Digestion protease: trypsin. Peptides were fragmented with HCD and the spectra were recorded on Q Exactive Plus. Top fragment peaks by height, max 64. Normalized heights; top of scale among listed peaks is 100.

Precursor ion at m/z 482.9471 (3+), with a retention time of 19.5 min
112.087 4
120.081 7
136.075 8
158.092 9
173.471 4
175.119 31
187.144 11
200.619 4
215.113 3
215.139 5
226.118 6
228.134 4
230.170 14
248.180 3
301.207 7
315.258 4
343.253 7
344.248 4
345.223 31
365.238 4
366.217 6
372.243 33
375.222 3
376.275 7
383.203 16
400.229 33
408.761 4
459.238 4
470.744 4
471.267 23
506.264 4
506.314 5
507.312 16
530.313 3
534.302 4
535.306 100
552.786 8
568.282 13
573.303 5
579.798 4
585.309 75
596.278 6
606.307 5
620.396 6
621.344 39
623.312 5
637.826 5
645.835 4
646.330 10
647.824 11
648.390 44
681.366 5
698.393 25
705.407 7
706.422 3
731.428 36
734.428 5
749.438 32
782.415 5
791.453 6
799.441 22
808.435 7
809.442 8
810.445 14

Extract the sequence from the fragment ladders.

The precursor ion (m/z 482.9471, charge 3+) has a neutral mass of 1445.819 Da.

y series, C-terminal end first, starting from the mass of water plus a proton (19.018):
y1 175.119: +156.101 = R
y3 400.229: +225.110 = possibly P + Q
y4 471.267: +71.038 = A
y5 585.309: +114.042 = N
y6 698.393: +113.084 = L/I
y7 799.441: +101.048 = T
Going from the last y ion to the whole peptide (MH+): 647.39 = an unassigned stretch

b-ion ladder, read starting at the N-terminus, from a single proton (1.007):
b1 301.207: +300.200 = A with the terminal +229.16
b2 372.243: +71.036 = A
b3 535.306: +163.063 = Y
b4 648.390: +113.084 = L/I
b5 749.438: +101.048 = T

Putting the steps together: [+229.1629]-AAYLTLNA[225.110]R. This is not a full sequence. Each L may be isoleucine.

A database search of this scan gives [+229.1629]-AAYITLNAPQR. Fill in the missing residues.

PQ accounts for the 225.110 gap (calc. 225.111).
Total: 1445.819 Da calculated, 1445.819 Da from the precursor.

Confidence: confident
Peak annotations: {"imm. R-NH3": 112.087, "imm. Y": 136.075, "y1-NH3": 158.092, "y1": 175.119, "int IT-CO": 187.144, "y3++": 200.619, "int IT": 215.139, "int PQ": 226.118, "int LN": 228.134, "tag ion": 230.170, "b1": 301.207, "a2": 344.248, "b2": 372.243, "y3-NH3": 383.203, "y3": 400.229, "y4": 471.267, "a3": 507.312, "b3": 535.306, "y5-NH3": 568.282, "y5": 585.309, "a4": 620.396, "b4": 648.390, "y6-NH3": 681.366, "y6": 698.393, "b5-H2O": 731.428, "b5": 749.438, "y7-NH3": 782.415, "y7": 799.441}